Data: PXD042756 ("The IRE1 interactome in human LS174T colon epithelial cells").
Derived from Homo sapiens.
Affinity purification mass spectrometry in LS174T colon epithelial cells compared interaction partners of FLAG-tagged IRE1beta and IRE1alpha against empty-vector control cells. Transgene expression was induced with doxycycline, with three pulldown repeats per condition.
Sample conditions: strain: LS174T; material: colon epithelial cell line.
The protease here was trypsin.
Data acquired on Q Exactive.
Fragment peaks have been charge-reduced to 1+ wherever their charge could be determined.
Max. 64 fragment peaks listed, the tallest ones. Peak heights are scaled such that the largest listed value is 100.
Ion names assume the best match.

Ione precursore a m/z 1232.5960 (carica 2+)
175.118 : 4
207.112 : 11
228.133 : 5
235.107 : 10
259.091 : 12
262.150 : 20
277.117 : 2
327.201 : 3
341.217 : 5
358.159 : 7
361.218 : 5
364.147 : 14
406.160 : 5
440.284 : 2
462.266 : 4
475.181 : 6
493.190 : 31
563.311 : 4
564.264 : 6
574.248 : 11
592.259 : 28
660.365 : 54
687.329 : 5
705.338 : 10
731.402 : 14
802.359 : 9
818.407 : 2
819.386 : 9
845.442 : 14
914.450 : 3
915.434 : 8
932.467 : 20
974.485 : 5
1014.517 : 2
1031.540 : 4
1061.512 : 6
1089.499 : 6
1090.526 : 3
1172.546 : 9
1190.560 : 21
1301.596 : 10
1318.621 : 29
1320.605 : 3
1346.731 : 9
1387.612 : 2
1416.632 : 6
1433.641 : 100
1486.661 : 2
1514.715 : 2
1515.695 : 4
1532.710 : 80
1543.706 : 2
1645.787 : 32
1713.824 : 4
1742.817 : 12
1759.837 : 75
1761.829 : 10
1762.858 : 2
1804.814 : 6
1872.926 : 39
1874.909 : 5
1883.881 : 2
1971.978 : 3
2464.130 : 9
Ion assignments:
ion	m/z
y(1)	175.118
y(2)	262.150
y(3)	361.218
y(4)	462.266
y(5)	563.311
y(6)	660.365
y(7)	731.402
y(8)	845.442
y(9)	974.485
y(10)	1061.512
y(11)	1190.560
y(12)	1318.621
y(13)	1433.641
y(14)	1532.710
y(15)	1645.787
y(16)	1759.837
y(17)	1872.926
y(18)	1971.978
b(2)	235.107
b(3)	364.147
b(4)	493.190
b(5)	592.259
b(6)	705.338
b(7)	819.386
b(8)	932.467
b(9)	1031.540
b(16)	1804.814
y(11)-18	1172.546
y(12)-17	1301.596
y(14)-18	1514.715
y(14)-17	1515.695
y(16)-17	1742.817
b(4)-18	475.181
b(5)-18	574.248
b(6)-18	687.329
b(7)-17	802.359
b(8)-18	914.450
b(8)-17	915.434
b(9)-17	1014.517
a(2)	207.112
a(5)	564.264
internal-IN	228.133
internal-EE	259.091
internal-FE	277.117
internal-VIN	327.201
internal-INL	341.217
internal-EEV	358.159
internal-FEE	406.160
internal-VINL	440.284
Top candidate: SFEEVINLVDQT[+27.9949]SENAPTTVSR, probability 0.50; alternatively SFEEVINLVDQTS[+27.9949]ENAPTTVSR, probability 0.40
Organism: Homo sapiens